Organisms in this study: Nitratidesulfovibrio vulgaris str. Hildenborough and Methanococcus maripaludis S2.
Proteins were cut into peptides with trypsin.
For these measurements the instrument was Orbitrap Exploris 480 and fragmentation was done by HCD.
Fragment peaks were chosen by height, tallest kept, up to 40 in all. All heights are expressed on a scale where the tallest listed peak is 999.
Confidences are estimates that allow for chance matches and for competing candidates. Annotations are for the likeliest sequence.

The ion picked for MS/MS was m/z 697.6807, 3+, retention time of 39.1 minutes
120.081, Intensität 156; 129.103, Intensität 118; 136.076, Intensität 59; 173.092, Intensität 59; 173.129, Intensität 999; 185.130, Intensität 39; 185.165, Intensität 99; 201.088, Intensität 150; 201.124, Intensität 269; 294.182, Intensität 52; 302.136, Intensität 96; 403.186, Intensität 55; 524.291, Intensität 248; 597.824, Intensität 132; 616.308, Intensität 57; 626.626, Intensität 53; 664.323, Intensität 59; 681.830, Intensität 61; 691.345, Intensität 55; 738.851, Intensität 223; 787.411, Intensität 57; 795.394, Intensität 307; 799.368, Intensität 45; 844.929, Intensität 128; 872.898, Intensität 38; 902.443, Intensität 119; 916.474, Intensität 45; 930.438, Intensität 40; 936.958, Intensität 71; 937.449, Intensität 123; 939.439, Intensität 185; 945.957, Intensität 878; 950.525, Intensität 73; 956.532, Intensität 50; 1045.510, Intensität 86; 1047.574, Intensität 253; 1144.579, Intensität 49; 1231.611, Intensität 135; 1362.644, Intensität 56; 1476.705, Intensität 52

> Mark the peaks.
294.182 = y2 | 916.474 = y7 | 1045.510 = y8 | 1144.579 = y9 | 1231.611 = y10 | 616.308 = y10^2 | 1362.644 = y11 | 681.830 = y11^2 | 1476.705 = y12 | 738.851 = y12^2 | 795.394 = y13^2 | 844.929 = y14^2 | 902.443 = y15^2 | 945.957 = y16^2 | 201.124 = b2 | 403.186 = b4 | 129.103 = y1-H2O | 936.958 = y16-H2O^2 | 937.449 = y16-NH3^2 | 930.438 = b9-NH3 | 173.129 = a2 | 173.092 = internal EA-CO | 201.088 = internal EA | 302.136 = internal SDV | 120.081 = Imm-F

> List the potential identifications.
SISDVLNMSVEEAREHFK
Match confidence: very strong, 99%